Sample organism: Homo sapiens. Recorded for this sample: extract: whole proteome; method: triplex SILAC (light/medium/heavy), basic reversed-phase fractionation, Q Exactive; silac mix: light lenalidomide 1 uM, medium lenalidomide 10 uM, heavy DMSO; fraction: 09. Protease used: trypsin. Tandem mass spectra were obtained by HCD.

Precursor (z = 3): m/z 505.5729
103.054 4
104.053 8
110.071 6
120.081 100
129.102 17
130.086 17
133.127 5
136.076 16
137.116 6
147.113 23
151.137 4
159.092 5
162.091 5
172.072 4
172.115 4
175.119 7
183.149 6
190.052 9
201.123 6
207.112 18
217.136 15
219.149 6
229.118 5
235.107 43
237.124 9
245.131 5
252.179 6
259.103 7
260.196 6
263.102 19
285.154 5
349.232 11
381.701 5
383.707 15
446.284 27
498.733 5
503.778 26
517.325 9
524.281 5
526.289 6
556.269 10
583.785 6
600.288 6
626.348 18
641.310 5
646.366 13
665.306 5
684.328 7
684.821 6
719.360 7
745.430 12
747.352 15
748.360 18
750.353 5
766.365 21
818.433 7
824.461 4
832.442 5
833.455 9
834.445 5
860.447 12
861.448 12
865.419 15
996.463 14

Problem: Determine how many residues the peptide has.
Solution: A total of 13 residues.

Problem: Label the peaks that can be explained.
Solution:
y1	175.119
y5	665.306
y7	865.419
y8	996.463
y8 2+	498.733
y10 2+	583.785
y12 2+	684.328
b2	235.107
a2	207.112
SNG internal	259.103
NGL internal	285.154
imm. M	104.053
imm. F	120.081

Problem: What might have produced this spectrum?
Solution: FSNGLMVTC(+57.02)SKDR - almost certain

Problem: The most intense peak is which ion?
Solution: m/z 120.081, ion imm. F, the immonium ion of phenylalanine.

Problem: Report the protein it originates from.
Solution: F-box/WD repeat-containing protein 11 (FBXW11, Q9UKB1), residues 328 to 340.

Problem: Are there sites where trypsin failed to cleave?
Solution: The sequence shows 1: after K11.

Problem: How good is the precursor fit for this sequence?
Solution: Since the calculated m/z is 505.5745, the error works out to -3.2 ppm.